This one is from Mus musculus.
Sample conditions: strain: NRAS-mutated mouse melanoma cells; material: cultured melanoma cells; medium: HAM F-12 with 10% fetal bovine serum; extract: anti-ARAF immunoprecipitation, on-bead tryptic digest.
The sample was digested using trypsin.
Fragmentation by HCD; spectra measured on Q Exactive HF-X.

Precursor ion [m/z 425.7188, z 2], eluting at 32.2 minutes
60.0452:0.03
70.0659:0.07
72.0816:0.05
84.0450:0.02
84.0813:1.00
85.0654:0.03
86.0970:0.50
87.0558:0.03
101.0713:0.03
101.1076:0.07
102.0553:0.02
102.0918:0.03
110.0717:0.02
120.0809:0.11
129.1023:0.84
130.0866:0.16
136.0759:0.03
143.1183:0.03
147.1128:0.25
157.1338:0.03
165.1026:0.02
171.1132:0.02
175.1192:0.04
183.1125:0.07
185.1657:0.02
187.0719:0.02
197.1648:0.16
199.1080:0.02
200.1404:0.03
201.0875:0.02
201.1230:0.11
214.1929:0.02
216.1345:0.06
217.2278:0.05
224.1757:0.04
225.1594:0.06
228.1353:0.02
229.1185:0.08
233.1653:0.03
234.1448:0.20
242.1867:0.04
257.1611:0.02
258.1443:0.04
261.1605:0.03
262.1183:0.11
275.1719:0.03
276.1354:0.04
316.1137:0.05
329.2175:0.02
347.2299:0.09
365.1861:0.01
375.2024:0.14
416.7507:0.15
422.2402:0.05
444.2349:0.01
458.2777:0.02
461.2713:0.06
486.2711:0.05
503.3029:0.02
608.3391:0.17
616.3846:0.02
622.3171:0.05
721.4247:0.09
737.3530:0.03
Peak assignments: 84.05 = imm(E-18) | 84.08 = imm(K-17) | 86.10 = imm(L/I) | 101.07 = imm(Q) | 101.11 = imm(K) | 102.06 = imm(E) | 120.08 = imm(F) | 129.10 = y1-18 | 130.09 = y1-17 | 147.11 = y1 | 201.12 = a2 | 229.12 = b2 | 257.16 = y2-18 | 258.14 = y2-17 | 275.17 = y2 | 316.11 = internal DAE | 422.24 = y3 | 622.32 = y5 | 737.35 = y6
Ranking:
  IDAEFQK	0.65
  LDAEFQK	0.30
Leucine and isoleucine cannot be told apart here.
Measured neutral mass: 849.423 Da
Looks chimeric with: KLFNLSK [z=2] - 234.14 = y2 | 242.19 = b2 | 347.23 = y3 | 461.27 = y4 | 608.34 = y5 | 616.38 = b5 | 721.42 = y6